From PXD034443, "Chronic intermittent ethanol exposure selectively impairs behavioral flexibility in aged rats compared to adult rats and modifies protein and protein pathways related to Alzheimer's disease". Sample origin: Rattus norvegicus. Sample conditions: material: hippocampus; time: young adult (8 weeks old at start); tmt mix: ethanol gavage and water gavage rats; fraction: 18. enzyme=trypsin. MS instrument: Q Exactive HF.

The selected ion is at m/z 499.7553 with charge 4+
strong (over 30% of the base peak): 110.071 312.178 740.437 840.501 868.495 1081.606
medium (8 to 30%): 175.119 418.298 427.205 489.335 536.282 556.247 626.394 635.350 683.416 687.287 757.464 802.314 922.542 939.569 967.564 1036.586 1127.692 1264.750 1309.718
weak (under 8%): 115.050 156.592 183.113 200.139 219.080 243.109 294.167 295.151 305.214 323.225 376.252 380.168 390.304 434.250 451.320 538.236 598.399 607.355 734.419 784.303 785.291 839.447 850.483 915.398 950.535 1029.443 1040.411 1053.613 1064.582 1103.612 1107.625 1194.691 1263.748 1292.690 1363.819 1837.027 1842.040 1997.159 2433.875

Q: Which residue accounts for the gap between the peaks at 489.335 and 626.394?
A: Delta = 137.059; match: histidine (H) (residue mass 137.059).

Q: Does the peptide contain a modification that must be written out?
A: Yes, report a TMTpro tag on the N-terminus.

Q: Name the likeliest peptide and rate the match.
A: [TMTpro]-LAHGGQVNLDMEDHR
P(correct): 0.99

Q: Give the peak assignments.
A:
- Imm-H, 110.071
- internal GG, 115.050
- y2(2+), 156.592
- y1, 175.119
- internal GGQ, 243.109
- y2-18, 294.167
- y2-17, 295.151
- whole tag, 305.214
- y2, 312.178
- internal HGGQ, 380.168
- a1, 390.304
- b1, 418.298
- y3, 427.205
- b2, 489.335
- y4-18, 538.236
- y4, 556.247
- a3, 598.399
- b3, 626.394
- b4, 683.416
- y5, 687.287
- b5, 740.437
- y6-18, 784.303
- y6-17, 785.291
- y6, 802.314
- a6, 840.501
- b6-18, 850.483
- b6, 868.495
- y7, 915.398
- a7, 939.569
- b7-17, 950.535
- b7, 967.564
- y8, 1029.443
- a8, 1053.613
- b8-17, 1064.582
- b8, 1081.606
- b9, 1194.691
- b10-17, 1292.690
- b10, 1309.718

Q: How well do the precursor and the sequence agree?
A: Error in ppm: +0.2 (calculated m/z 499.7552).

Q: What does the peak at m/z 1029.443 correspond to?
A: Peak at m/z 1029.443, assigned y8: the last 8 residues (NLDMEDHR), charge 1+.

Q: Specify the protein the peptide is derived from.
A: NSFL1 cofactor p47 (Nsfl1c, O35987), residues 225 to 239.